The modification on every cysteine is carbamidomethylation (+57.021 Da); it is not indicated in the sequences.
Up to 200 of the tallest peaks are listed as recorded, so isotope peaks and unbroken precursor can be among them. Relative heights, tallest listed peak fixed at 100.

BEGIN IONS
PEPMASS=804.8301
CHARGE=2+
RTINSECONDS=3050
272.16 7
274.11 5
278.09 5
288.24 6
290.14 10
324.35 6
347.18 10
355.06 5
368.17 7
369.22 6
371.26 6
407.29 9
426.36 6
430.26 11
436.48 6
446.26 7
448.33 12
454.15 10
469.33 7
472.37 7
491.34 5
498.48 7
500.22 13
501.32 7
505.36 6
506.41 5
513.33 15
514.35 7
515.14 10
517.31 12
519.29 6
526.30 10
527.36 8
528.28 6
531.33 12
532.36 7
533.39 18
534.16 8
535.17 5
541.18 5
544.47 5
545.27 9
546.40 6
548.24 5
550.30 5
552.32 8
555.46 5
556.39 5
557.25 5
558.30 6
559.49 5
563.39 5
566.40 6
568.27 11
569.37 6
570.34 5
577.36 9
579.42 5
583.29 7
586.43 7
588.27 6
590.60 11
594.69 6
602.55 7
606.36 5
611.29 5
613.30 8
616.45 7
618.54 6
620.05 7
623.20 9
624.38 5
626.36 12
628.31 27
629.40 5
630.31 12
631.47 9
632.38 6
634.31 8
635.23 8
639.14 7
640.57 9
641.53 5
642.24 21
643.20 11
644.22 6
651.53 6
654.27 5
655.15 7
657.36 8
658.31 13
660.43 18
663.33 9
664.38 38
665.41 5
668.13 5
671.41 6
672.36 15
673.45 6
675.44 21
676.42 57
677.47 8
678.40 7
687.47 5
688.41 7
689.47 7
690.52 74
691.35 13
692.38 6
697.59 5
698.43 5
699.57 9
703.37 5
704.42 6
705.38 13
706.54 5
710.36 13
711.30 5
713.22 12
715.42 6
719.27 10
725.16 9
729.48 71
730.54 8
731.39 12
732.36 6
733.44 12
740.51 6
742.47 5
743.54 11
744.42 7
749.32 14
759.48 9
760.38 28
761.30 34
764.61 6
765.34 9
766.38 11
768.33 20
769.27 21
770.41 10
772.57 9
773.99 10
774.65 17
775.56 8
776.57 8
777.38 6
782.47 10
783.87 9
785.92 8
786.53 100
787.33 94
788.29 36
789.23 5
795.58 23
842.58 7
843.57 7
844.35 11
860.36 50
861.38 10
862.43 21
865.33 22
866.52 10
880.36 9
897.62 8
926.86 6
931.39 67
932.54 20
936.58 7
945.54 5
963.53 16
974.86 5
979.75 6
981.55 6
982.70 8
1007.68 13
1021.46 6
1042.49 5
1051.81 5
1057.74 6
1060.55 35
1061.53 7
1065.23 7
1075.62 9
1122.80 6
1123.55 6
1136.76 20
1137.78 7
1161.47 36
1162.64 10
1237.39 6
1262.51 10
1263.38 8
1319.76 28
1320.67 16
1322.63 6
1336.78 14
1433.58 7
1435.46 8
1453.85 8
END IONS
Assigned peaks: 628.31 y5, 729.48 y6 +T, 860.36 y7 +M, 931.39 y8 +A, 1060.55 y9 +E, 1161.47 y10 +T, 1262.51 y11 +T, 1319.76 y12 +G, 290.14 b2 +CE, 347.18 b3 +G, 448.33 b4 +T, 749.32 b7 +TEA, 880.36 b8 +M, 611.29 y5-NH3, 1042.49 y9-H2O, 272.16 b2-H2O, 430.26 b4-H2O, 731.39 b7-H2O, 660.43 y12 2+ or b6-H2O, 629.40 y5 iso1, 730.54 y6 iso1, 732.36 b7-H2O iso1, 861.38 y7 iso1, 932.54 y8 iso1, 1061.53 y9 iso1, 1162.64 y10 iso1, 1263.38 y11 iso1, 1320.67 y12 iso1
Top candidate: CEGTTEAMTCQALH
Certainty: 0.99
Other candidates: none close
Modifications: only the fixed ones; Intensity explained: 22%; Protein's organism: Myxococcus xanthus; Neutral mass: 1607.646 Da; Cleavage: one end was not made by the enzyme

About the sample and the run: Derived from Myxococcus xanthus DK 1622. Recorded for this sample: strain: DK1622; material: colony cells from interaction zone; medium: CTT agar (1.5%); pairing: wild type with wild type (non-boundary); genotype: wild type. Protease: trypsin. MS2 spectra: CID, acquired on LTQ Orbitrap Velos. Fragment m/z values are accurate only to about 0.5.